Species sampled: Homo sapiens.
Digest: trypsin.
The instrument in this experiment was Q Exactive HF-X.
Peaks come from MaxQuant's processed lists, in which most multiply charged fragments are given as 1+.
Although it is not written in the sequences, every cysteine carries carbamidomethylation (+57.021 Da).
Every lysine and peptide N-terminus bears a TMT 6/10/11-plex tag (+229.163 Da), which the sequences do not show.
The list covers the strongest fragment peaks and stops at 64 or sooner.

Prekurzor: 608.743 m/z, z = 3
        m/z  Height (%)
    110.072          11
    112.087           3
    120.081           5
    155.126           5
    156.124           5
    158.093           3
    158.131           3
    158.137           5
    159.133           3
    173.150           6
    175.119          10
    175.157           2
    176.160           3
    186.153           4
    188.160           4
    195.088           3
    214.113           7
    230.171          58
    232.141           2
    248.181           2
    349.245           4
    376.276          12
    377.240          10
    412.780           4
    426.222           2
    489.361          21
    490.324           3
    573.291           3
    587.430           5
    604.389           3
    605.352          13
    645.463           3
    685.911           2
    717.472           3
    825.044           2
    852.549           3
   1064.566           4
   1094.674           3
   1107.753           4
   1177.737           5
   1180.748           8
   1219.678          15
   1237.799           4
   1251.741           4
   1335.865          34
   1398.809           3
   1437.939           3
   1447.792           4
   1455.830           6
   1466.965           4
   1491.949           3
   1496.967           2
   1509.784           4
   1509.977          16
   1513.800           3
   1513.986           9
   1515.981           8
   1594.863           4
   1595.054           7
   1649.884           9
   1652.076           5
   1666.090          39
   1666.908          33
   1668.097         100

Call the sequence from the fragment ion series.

For precursor m/z 608.743 and charge 3+: neutral mass 1823.207 Da.

From a start of water plus a proton (19.018), the y ions read from the C-terminal end:
y1 376.276: +357.258 = K(+229.16)
y2 489.361: +113.085 = L/I
y3 604.389: +115.028 = D
y4 717.472: +113.083 = L/I
y6 1237.799: +520.327 = a gap that could be K(+229.16) + Y
What is left from the last y ion to MH+: 586.42 = K(+229.16) with the terminal +229.16

The b ladder begins at 1.007 (a proton) and is read from the N-terminus:
b1 587.430: +586.423 = K(+229.16) with the terminal +229.16
b3 1107.753: +520.323 = a gap that could be K(+229.16) + Y
b5 1335.865: +228.112 = a gap that could be D + L/I, or E + V, or M + P
Subtracting water and the last b ion from MH+: 470.34 = a gap that could be K(+229.16) + L/I

What the steps support is K{520.323}LDLK; they leave the rest open. L is written for L/I.

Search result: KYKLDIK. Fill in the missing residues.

Gap 520.323 -> YK(tmt) (520.321)
Whole peptide: calculated 1823.206 Da, measured 1823.207.

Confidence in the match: secure
Marked peaks: 376.276 is y1, 489.361 is y2, 604.389 is y3, 717.472 is y4, 1237.799 is y6, 587.430 is b1, 1107.753 is b3, 1335.865 is b5, 230.171 is whole tag